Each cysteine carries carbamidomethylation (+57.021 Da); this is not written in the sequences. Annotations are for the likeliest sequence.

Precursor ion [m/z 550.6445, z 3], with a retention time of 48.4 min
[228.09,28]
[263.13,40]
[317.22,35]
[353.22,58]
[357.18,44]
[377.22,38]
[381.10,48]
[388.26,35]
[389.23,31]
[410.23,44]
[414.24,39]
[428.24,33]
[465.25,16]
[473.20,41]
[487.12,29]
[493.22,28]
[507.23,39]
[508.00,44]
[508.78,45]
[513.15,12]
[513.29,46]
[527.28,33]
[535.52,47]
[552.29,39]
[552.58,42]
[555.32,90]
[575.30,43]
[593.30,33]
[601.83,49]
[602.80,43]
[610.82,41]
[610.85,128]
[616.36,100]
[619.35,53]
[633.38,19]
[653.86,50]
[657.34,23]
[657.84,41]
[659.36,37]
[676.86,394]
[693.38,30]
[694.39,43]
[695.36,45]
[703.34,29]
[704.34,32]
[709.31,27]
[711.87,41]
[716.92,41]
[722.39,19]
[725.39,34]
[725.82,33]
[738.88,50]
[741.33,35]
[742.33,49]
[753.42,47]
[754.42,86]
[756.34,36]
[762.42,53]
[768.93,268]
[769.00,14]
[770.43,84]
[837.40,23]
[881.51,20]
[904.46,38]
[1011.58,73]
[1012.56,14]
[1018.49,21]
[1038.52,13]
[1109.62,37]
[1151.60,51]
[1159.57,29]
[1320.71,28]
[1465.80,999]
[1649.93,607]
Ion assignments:
317.22,y3 +IGK
388.26,y4 +A
616.36,y6 +DI
753.42,y7 +H
377.22,y7(2+)
881.51,y8 +K
1109.62,y10 +VE
555.32,y10(2+)
619.35,y11(2+) +Q
676.86,y12(2+) +D
1465.80,y13 +L
768.93,y14(2+) +A
575.30,b10(2+)
610.85,y11-NH3(2+)
508.78,b9-H2O(2+)
1649.93,precursor
357.18,internal LDQ
Possible sequences:
1) IALDQVEKHDIAIGK	0.99
Chemical formula: C73H124N20O23; Cleavages seen: 11 of 14; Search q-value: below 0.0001; Observed mass: 1648.912 Da

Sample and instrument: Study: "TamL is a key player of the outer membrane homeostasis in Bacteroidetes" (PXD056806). In terms of species, the sample is from Flavobacterium johnsoniae. Conditions of this sample: medium: CYE medium. Proteolysis: trypsin. The peptides were measured on timsTOF Pro.